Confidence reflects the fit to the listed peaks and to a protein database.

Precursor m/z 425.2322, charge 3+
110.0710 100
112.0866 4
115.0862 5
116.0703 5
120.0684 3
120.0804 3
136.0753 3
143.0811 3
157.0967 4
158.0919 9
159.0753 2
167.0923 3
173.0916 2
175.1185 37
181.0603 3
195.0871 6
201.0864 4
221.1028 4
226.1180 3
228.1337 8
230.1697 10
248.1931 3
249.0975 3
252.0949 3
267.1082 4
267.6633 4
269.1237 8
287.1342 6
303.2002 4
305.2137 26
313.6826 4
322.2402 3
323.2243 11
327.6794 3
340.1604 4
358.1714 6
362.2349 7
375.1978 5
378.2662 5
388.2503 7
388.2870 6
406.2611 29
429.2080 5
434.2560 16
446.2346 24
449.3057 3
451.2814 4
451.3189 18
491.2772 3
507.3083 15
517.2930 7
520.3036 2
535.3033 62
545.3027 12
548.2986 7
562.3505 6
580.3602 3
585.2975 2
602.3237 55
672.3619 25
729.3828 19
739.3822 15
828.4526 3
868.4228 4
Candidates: {"[TMTpro]-TEHGVAAER": "99%"}
Mods: a TMTpro tag on the N-terminus | Formula: C47[13C]7H89N15[15N]2O18 | Bonds covered: 7 of 8 | Protein match: Acyl-coenzyme A thioesterase 11 (Acot11, Q8VHQ9) | Location: 174-182 | Order taken from the database: A7-E8
Matched peaks: 175.1185: y1+, 375.1978: y3+, 446.2346: y4+, 545.3027: y5+, 602.3237: y6+, 739.3822: y7+, 868.4228: y8+, 406.2611: b1+, 535.3033: b2+, 672.3619: b3+, 729.3828: b4+, 828.4526: b5+, 158.0919: y1-NH3+, 287.1342: y2-NH3+, 358.1714: y3-NH3+, 429.2080: y4-NH3+, 585.2975: y6-NH3+, 517.2930: b2-H2O+, 327.6794: b3-H2O++, 378.2662: a1+, 507.3083: a2+, 115.0862: int(AA-CO), 143.0811: int(AA), 157.0967: int(GV), 167.0923: int(HG-CO), 173.0916: int(AE-CO), 195.0871: int(HG), 201.0864: int(AE), 228.1337: int(GVA), 249.0975: int(EH-H2O), 267.1082: int(EH), 110.0710: H immonium, 112.0866: R-NH3 immonium, 305.2137: tag ion

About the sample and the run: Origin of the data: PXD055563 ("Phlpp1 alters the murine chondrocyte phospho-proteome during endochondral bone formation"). Taxon: Mus musculus. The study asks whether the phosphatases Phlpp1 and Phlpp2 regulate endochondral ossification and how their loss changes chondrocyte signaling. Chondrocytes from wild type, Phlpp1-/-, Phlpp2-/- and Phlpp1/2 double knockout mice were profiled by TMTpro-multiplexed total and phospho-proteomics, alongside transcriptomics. Sample details: material: chondrocytes; extract: total protein (unenriched); fraction: 10. Proteins were subjected to digestion with trypsin. The measurements were made on Orbitrap Fusion Lumos.